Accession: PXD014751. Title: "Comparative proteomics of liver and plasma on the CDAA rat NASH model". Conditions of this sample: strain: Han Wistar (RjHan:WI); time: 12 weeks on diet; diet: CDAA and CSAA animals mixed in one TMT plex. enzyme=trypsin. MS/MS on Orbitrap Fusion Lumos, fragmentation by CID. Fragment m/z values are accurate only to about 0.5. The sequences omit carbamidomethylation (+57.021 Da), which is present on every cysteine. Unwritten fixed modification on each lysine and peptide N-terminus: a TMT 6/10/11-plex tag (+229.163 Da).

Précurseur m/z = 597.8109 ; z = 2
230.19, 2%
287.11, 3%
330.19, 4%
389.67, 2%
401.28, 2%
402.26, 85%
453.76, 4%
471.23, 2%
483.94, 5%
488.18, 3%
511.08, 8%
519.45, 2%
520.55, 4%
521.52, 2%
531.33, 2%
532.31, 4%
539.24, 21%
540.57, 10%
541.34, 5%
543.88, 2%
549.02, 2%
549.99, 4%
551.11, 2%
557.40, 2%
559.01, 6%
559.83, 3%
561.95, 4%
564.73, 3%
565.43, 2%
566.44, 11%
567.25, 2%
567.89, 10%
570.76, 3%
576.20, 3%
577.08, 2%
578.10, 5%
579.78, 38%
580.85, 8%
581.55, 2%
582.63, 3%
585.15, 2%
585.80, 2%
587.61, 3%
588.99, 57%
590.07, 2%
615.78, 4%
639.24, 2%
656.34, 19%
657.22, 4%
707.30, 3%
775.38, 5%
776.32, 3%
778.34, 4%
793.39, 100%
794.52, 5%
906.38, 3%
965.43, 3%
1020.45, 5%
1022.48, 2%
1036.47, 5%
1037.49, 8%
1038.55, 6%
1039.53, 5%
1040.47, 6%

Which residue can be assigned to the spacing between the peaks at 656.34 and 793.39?
Subtraction gives 137.05, which matches the residue mass of histidine (H) (137.06).

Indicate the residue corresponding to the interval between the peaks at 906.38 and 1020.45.
A difference of 114.07 is observed; it matches asparagine (N), residue mass 114.04.

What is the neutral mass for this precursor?
1193.607 Da, obtained as 2 × (m/z − 1.00728).

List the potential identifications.
GDHPAAQNR
Est. probability: 99%
Alternative assignments: none found

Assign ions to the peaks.
287.11 b1, 402.26 b2, 471.23 y4-NH3, 488.18 y4, 511.08 b8²⁺ or a3, 539.24 b3, 588.99 precursor-H2O²⁺, 656.34 y6, 657.22 y6 13C, 707.30 b5, 775.38 y7-H2O, 778.34 b6, 793.39 y7, 794.52 y7 13C, 906.38 b7, 1020.45 b8

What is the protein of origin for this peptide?
Amine oxidase (Ppox, D3ZVN7), residues 100 to 108.

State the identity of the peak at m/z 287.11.
The m/z 287.11 peak is b1, meaning the first residue (G), charge 1+.

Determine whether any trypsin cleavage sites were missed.
Missed cleavages: none.